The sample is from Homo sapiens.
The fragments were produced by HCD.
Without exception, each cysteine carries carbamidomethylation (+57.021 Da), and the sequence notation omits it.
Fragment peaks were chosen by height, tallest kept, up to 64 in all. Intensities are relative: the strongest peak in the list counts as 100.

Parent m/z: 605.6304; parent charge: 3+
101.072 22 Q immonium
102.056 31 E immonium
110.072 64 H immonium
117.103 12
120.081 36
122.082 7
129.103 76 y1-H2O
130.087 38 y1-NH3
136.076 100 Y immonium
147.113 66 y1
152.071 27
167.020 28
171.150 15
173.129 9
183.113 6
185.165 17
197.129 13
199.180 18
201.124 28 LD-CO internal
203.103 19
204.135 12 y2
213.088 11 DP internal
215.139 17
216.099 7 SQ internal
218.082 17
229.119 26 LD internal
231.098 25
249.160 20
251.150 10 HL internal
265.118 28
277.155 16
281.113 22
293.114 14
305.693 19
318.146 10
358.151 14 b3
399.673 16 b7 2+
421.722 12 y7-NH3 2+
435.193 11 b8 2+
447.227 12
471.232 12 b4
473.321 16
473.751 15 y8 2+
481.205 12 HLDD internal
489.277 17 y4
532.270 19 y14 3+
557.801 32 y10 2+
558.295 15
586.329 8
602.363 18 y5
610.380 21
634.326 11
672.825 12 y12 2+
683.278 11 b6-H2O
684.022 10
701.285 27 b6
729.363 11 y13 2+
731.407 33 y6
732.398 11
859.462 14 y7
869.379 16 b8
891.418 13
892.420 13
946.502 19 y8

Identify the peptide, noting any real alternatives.
YGHLDDPASQEIERGK (confidence 0.99)